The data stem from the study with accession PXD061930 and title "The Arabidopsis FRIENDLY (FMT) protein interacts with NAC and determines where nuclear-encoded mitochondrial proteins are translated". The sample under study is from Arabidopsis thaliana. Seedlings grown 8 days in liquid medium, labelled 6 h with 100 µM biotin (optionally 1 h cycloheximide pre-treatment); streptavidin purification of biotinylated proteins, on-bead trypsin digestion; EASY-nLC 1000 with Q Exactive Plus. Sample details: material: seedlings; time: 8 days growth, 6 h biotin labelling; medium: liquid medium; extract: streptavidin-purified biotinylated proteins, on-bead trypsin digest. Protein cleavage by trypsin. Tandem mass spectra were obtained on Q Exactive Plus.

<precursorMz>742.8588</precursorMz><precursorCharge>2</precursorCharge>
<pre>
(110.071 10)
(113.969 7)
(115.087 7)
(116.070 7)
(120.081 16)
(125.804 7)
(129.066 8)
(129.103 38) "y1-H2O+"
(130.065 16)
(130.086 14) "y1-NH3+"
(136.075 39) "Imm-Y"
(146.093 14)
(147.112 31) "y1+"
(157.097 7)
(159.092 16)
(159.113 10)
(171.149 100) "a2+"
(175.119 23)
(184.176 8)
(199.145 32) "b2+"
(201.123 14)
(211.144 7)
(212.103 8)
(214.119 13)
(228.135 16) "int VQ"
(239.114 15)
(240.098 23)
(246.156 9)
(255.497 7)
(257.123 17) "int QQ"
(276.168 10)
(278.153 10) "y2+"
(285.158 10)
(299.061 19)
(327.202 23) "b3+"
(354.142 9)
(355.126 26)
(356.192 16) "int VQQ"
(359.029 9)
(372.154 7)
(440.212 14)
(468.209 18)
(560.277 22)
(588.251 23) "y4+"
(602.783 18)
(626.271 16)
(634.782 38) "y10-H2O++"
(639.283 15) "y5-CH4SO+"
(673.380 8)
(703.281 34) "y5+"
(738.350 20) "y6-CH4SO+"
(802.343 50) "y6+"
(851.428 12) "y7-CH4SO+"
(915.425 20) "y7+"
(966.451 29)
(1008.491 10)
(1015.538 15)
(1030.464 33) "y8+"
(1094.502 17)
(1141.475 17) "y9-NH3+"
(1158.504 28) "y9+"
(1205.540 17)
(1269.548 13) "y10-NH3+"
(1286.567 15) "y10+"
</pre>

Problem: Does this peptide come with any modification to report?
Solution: Yes, the peptide has oxidation on M9.

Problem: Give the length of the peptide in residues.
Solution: Residues: 12.

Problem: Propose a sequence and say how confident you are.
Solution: VVQQDIVDM[Oxidation]YMK - 95%

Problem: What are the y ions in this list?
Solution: y1, y2, y4, y5, y6, y7, y8, y9 and y10.

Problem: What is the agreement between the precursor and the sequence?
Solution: Expected m/z 742.8598; deviation -1.4 ppm.

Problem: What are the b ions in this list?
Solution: b2 and b3.

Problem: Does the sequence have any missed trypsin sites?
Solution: No missed cleavages.